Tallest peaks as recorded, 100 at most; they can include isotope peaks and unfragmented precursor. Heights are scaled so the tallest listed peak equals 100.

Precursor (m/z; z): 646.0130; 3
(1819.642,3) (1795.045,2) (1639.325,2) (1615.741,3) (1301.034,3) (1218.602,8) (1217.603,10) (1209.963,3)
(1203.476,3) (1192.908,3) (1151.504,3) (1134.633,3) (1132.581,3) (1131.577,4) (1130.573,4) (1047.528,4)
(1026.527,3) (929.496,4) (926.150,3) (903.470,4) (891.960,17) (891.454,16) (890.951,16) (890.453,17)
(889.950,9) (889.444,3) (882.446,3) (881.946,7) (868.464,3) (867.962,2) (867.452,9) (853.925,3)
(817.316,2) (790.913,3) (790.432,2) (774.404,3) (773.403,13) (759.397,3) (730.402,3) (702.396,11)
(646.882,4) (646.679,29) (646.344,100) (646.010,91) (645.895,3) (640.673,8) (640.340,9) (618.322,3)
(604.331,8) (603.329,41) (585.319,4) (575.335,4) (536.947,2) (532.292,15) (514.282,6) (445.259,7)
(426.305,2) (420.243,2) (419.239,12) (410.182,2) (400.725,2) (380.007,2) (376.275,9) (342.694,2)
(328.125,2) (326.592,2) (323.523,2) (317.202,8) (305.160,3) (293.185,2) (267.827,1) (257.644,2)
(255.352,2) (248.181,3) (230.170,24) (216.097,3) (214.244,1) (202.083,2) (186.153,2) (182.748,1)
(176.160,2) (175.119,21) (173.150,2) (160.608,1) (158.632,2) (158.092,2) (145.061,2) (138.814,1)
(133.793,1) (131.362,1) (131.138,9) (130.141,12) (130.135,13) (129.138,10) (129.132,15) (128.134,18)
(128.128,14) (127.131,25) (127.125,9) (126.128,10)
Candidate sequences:
- [+229.1629]-SGASAVSGGSGVSQRPFR | confident
Calculated monoisotopic mass: 1935.0125 Da | Mass error: +2.4 ppm | Intensity explained: 75% | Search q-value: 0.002 | From protein: RNA polymerase II elongation factor ELL (ELL, P55199) | Residues: 191-208 | Order not fixed by the main ion series: G2-A3, S7-G9, S10-G11, S13-Q14, P16-F17
Peak annotations:
646.344	precursor+++ 13C
646.010	precursor+++
603.329	b(5)
646.679	precursor+++ 13C2
127.131	reporter ion
230.170	cleaved tag
175.119	y(1)
128.134	reporter ion
129.132	reporter ion
532.292	b(4)
128.128	reporter ion
773.403	y(6)-NH3
130.135	reporter ion
419.239	y(3)
130.141	reporter ion
702.396	b(6)
1217.603	y(12)-NH3
129.138	reporter ion
126.128	reporter ion
131.138	reporter ion
127.125	reporter ion
640.340	precursor-NH3+++
317.202	b(1)
640.673	precursor-NH3+++ 13C
604.331	b(5) 13C
1218.602	y(12)-NH3 13C
445.259	b(3)
514.282	b(4)-H2O
1130.573	y(11)-NH3
1131.577	y(11)-NH3 13C
575.335	y(4)
903.470	b(9)
585.319	b(5)-H2O
929.496	y(8)-NH3
1047.528	b(11)
759.397	b(15)++
1132.581	y(11)-NH3 13C2
305.160	y(2)-NH3
216.097	SQ internal
774.404	y(6)-NH3 13C
790.432	y(6)
420.243	y(3) 13C
158.092	y(1)-NH3
202.083	SGG internal
145.061	SG internal

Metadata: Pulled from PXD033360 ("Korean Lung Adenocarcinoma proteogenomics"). The sample under study is from Homo sapiens. Proteolysis was carried out with trypsin. Instrument and fragmentation method: Q Exactive, HCD.